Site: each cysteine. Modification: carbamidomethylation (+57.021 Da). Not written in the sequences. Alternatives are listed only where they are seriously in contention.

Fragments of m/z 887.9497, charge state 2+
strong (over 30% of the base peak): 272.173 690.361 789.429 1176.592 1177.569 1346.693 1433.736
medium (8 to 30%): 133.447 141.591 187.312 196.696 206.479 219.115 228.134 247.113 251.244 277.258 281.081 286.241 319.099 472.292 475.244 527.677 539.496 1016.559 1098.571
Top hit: LNNSGLCQVVSMTVPR
Estimated probability: 0.99
Modifications: only the fixed ones; Theoretical neutral mass: 1773.8866 Da; Bonds covered: 9 of 15; Observed mass: 1773.885 Da; Stretches of unproven order: L1-N2, G5-L6, Q8-V9, S11-M12, T13-V14, P15-R16
Identified fragments:
b2 228.13
y2 272.17
y4 472.29
y6 690.36
y7 789.43
y9 1016.56
y10 1176.59
y12 1346.69
y13 1433.74

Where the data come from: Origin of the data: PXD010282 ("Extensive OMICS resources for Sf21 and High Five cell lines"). The study's record names Spodoptera frugiperda and Trichoplusia ni. Experimental condition: strain: High Five; material: cells; extract: tryptic peptides, high pH reversed-phase prefractionated; method: MaxQuant Andromeda peak list, HCD FTMS. Protein cleavage by trypsin. Charge deconvolution was applied to those fragments whose charge was readable.